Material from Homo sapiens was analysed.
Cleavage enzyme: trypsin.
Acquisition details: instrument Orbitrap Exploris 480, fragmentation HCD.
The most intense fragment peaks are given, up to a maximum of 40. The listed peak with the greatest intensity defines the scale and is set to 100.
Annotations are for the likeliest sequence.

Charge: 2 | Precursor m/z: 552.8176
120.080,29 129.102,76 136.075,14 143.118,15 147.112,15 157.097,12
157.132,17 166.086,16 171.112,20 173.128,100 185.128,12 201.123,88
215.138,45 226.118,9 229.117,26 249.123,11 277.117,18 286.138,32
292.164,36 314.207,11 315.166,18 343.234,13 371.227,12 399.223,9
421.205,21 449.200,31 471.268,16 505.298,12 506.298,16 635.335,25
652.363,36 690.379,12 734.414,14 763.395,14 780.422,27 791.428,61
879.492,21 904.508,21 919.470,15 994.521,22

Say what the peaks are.
m/z 129.10: internal GV-CO
m/z 136.08: Imm-Y
m/z 143.12: internal IG-CO
m/z 157.10: internal GV
m/z 171.11: internal IG
m/z 173.13: a2
m/z 201.12: b2
m/z 215.14: y2
m/z 229.12: internal VE
m/z 286.14: internal GVE
m/z 292.16: internal YK
m/z 314.21: b3
m/z 343.23: y3
m/z 371.23: b4
m/z 399.22: internal IGVE
m/z 421.21: internal EYK
m/z 449.20: internal GVEY
m/z 506.30: y4
m/z 635.34: y5
m/z 734.41: y6
m/z 791.43: y7
m/z 904.51: y8

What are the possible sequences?
SLIGVEYKPV, very high

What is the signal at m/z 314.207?
Peak m/z 314.207 -> b3: the first 3 residues (SLI), charge 1+.